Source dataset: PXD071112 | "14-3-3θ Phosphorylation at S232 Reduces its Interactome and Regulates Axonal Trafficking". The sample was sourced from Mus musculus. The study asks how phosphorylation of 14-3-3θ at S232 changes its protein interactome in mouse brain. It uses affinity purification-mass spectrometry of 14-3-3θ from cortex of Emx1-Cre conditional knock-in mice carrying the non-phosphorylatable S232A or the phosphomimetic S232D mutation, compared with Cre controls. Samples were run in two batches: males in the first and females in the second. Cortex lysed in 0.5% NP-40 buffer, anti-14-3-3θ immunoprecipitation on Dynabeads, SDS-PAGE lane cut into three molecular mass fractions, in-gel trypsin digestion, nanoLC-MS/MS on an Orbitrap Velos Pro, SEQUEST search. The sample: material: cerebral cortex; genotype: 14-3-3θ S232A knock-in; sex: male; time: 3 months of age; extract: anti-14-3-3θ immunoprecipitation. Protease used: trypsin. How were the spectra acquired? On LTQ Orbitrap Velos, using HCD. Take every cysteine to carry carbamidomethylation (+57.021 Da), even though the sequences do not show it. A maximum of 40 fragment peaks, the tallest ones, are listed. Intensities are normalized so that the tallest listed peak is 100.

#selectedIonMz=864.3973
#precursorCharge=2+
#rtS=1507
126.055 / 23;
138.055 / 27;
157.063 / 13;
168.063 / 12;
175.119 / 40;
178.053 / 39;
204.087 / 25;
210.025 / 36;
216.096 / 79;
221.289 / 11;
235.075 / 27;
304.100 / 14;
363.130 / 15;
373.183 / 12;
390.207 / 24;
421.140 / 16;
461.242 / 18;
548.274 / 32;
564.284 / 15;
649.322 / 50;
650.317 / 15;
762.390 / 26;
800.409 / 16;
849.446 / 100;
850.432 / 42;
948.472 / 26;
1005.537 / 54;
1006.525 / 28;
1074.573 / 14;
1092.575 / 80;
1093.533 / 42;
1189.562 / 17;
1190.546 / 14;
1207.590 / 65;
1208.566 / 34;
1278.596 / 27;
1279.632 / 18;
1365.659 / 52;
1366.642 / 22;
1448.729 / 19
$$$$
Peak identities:
ion	m/z
y1	175.12
y3	390.21
y4	461.24
y5	548.27
y6	649.32
y8	849.45
y10	1005.54
y11	1092.58
y12	1207.59
y14	1365.66
b2	216.10
b3	363.13
y3-NH3	373.18
y11-H2O	1074.57
y12-H2O	1189.56
y12-NH3	1190.55
int(M(ox)S)	235.08
int(M(ox)SAD)	421.14
Proposed peptides:
1) SQM(ox)SADSGVSLTSASQR - 99%
Modifications: oxidation on M3
Backbone bonds with an ion: 11 of 16
Organism: Mus musculus
Measured neutral mass: 1726.780 Da
Stretches of unproven order: S1-Q2, S4-A5, G8-V9, S10-L11, S15-Q16